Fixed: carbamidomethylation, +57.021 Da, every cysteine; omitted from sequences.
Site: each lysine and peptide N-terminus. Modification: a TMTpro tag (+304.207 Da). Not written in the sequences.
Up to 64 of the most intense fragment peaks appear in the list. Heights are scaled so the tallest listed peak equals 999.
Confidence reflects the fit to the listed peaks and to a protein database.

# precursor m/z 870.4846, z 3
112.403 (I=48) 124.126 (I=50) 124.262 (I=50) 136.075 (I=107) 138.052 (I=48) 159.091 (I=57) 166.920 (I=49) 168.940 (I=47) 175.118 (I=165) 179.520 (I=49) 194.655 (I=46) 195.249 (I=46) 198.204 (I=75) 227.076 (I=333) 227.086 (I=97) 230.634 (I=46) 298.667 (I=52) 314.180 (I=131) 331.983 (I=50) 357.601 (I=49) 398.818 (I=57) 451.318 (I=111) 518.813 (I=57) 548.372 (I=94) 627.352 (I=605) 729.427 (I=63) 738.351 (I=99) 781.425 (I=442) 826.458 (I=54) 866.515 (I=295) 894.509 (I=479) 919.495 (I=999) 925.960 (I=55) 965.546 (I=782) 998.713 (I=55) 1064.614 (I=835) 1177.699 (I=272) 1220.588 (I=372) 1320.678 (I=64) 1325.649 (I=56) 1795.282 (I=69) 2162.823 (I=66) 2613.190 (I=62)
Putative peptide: GHQPGLAVILVGEDPASQVYVR, very likely, 90%
Explained intensity: 72%
Cleavages seen: 9 of 21
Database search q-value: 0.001
Peak identities:
175.118	y1
919.495	y8
1220.588	y11
627.352	b3
314.180	b3 2+
781.425	b5
894.509	b6
965.546	b7
1064.614	b8
1177.699	b9
866.515	a6
136.075	Imm-Y

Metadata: Digestion: trypsin. Measurements were performed with Orbitrap Exploris 480 as the instrument. These are deconvoluted peaks, so an ion of higher charge, the precursor included, can appear at its 1+ m/z.